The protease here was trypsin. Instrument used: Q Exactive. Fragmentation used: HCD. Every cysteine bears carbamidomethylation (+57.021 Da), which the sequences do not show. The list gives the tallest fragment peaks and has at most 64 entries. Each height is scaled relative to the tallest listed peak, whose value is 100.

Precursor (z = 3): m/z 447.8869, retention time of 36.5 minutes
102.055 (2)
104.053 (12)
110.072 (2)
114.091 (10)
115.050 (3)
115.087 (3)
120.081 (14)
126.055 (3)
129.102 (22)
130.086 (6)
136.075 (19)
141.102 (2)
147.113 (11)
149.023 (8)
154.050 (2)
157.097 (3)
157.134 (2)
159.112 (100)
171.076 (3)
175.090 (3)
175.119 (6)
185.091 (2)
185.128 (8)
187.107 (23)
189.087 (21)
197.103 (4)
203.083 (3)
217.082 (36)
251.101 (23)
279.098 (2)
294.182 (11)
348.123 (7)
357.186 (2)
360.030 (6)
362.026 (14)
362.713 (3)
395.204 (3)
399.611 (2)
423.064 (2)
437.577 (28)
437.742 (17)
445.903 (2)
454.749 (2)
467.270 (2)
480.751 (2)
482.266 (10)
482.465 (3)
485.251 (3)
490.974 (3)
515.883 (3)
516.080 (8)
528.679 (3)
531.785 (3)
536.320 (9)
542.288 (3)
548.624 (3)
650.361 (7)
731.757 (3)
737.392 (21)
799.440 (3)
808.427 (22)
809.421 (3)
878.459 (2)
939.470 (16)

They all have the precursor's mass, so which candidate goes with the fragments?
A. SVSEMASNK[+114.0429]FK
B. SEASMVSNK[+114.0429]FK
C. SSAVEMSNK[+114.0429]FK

Selected: A, SVSEMASNK[+114.0429]FK. The b and y ion matches total 8 for A, 6 for B and 5 for C.

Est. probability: 99%
Explained peaks:
y1 147.113
y2 294.182
y3 536.320
y4 650.361
y5 737.392
y6 808.427
y7 939.470
b2 187.107
y1-H2O 129.102
y1-NH3 130.086
a2 159.112
int(MA-CO) 175.090
int(SE-CO) 189.087
int(MA) 203.083
int(SE) 217.082
int(SEM) 348.123
int(NK[+114.0429]) 357.186
imm(E) 102.055
imm(M) 104.053
imm(F) 120.081